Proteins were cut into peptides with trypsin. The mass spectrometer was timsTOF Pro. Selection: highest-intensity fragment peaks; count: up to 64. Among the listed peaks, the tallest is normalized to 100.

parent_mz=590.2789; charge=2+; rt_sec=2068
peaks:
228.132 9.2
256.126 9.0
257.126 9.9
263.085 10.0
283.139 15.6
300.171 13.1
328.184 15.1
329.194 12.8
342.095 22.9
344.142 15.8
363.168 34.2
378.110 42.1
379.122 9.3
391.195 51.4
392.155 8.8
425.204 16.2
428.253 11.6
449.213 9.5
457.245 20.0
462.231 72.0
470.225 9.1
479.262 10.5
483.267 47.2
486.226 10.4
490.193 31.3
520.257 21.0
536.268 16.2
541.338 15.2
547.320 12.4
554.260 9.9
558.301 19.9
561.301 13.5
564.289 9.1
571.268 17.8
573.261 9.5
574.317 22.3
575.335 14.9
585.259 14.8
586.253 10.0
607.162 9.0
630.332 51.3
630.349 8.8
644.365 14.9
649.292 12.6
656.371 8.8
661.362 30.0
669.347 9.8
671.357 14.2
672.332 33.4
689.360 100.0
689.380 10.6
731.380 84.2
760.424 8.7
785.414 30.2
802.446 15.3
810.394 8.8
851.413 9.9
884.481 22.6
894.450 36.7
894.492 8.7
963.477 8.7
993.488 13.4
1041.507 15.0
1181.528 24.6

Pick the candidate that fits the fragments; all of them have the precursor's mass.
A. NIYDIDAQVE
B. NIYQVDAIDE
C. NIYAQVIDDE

Best fit: C
Matched b and y ions stand at 2 for A, 3 for B and 7 for C.

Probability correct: 99%
Identified fragments: 689.360 = b6; 462.231 = b4; 391.195 = b3; 378.110 = y3; 672.332 = b6-NH3; 785.414 = b7-NH3; 661.362 = a6; 344.142 = internal IDD; 802.446 = b7; 328.184 = internal VID; 671.357 = b6-H2O; 263.085 = y2; 573.261 = b5-NH3; 228.132 = b2